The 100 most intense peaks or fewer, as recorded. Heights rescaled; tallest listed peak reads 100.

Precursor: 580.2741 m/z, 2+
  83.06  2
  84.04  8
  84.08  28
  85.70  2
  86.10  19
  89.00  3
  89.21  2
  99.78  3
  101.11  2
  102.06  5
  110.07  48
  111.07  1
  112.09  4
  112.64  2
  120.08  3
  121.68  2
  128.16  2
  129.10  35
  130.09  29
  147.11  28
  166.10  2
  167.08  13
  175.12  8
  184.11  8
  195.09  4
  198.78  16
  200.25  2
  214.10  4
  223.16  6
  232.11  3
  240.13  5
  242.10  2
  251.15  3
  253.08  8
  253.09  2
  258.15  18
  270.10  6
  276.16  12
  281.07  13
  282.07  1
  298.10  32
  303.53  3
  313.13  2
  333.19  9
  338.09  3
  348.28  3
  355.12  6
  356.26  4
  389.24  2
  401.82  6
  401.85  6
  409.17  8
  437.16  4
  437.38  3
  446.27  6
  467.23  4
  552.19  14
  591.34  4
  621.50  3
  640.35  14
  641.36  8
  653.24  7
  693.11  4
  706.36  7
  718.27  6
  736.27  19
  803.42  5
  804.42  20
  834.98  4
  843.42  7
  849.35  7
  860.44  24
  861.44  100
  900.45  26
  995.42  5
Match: QMGHDTTLEK (99%)
PTMs: none
Calculated monoisotopic mass: 1158.5339 Da
Matched intensity: 42%
Observed mass: 1158.534 Da
Residues whose order the peaks leave open: Q1-M2
Marked peaks: immonium E-H2O (84.04), immonium K-NH3 (84.08), immonium L/I (86.10), immonium K (101.11), immonium E (102.06), immonium H (110.07), immonium H+i (111.07), y1-H2O (129.10), y1-NH3 (130.09), y1 (147.11), a2 (232.11), b2-H2O (242.10), y2-H2O (258.15), y2 (276.16), y3 (389.24), b4-NH3 (437.16), b5-NH3 (552.19), y5 (591.34), b6-NH3 (653.24), y6 (706.36), y7 (843.42), y8 (900.45), b9-H2O (995.42)

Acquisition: Sample origin: Schistosoma mansoni. Sample conditions: material: esophageal fragment; time: adult, 45 days after mouse infection. The protease used was trypsin.